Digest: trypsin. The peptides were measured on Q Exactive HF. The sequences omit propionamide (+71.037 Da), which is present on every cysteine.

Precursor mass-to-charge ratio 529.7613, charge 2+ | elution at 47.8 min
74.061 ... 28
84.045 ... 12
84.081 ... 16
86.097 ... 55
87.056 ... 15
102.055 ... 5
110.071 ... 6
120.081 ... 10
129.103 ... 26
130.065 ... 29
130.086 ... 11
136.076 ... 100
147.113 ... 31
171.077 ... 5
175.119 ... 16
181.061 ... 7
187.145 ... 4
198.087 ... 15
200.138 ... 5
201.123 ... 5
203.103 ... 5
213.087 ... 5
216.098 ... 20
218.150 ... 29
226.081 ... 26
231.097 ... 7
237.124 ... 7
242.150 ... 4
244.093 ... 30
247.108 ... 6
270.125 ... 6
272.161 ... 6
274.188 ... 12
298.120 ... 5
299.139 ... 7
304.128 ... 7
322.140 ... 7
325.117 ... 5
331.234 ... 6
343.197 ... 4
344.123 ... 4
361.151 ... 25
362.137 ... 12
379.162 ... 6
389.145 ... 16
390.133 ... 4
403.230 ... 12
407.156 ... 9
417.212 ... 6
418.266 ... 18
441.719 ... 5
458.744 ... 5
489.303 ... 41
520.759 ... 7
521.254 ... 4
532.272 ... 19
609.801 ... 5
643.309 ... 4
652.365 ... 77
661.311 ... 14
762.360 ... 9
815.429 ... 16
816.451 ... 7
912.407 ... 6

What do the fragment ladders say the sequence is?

The precursor appears at m/z 529.7613 with charge 2+; its neutral mass is 1057.508 Da.

y ladder as read from the C-terminus, with water plus a proton (19.018) as the base:
y1 147.113: +128.095 = K
y2 218.150: +71.037 = A
y3 331.234: +113.084 = L/I
y4 418.266: +87.032 = S
y5 489.303: +71.037 = A
y6 652.365: +163.062 = Y
y7 815.429: +163.064 = Y
Remaining mass between the last y ion and MH+: 243.09 = tentatively D + Q, or E + N, or G + W, order unknown

b ladder from the N-terminus, baseline proton = 1.007:
b2 244.093: +243.086 = tentatively D + Q, or E + N, or G + W, order unknown
b3 407.156: +163.063 = Y
b 912.407: +505.251 = a stretch of undetermined residues
What is left from the last b ion to MH+ less water: 128.10 = K

From these steps alone: <243.086>YYASLAK. L stands for leucine or isoleucine, which have the same mass.

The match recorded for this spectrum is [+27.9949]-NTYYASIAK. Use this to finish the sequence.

- [+27.9949]-NT: calculated 243.086, observed 243.086
The peptide's calculated mass is 1057.508 Da.

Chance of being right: 0.90
Peak identities: 74.061 [imm T], 84.081 [imm K-NH3], 86.097 [imm L/I], 87.056 [imm N], 129.103 [y(1)-H2O], 130.086 [y(1)-NH3], 136.076 [imm Y], 147.113 [y(1)], 200.138 [y(2)-H2O], 201.123 [y(2)-NH3], 216.098 [a(2)], 218.150 [y(2)], 226.081 [b(2)-H2O], 244.093 [b(2)], 272.161 [int. ASI], 304.128 [int. YAS-H2O], 322.140 [int. YAS], 331.234 [y(3)], 343.197 [int. ASIA], 379.162 [a(3)], 389.145 [b(3)-H2O], 390.133 [b(3)-NH3], 407.156 [b(3)], 418.266 [y(4)], 458.744 [y(8) 2+], 489.303 [y(5)], 520.759 [precursor-H2O 2+], 521.254 [precursor-NH3 2+], 652.365 [y(6)], 815.429 [y(7)], 912.407 [b(8)]